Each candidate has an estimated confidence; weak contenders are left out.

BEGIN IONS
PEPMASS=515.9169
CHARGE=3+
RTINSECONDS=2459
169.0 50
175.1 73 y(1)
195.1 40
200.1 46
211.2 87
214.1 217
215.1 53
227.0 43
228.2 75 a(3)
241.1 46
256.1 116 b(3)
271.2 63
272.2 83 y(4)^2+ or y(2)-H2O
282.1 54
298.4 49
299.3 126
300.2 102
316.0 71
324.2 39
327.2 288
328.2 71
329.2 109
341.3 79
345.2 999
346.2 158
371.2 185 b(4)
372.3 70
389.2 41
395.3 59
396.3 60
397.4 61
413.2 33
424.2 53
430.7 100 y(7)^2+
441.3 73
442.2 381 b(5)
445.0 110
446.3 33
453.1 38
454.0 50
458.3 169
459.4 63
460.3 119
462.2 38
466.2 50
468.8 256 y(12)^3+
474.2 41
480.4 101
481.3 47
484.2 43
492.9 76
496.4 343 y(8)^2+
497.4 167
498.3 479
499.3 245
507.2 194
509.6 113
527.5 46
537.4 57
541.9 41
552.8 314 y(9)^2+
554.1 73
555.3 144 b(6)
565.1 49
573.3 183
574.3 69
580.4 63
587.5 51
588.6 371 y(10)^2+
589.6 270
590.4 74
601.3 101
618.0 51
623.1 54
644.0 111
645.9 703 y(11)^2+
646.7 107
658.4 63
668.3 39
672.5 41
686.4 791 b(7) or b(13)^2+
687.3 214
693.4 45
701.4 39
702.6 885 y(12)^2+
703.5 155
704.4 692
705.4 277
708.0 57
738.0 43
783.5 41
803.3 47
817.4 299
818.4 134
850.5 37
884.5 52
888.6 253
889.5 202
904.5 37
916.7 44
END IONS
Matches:
1. AALDAIMDDSRPDR - 0.99
Modifications: none | Elemental formula: C62H104N20O24S | Calculated monoisotopic mass: 1544.7253 Da | Error: +2.3 ppm | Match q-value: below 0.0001 | Order not fixed by the main ion series: D8-D13

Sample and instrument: Species of origin: Cutibacterium granulosum DSM 20700. Protein digestion was performed with trypsin. Acquisition details: instrument Orbitrap Fusion Lumos, fragmentation CID. Fragment m/z values are accurate only to about 0.5.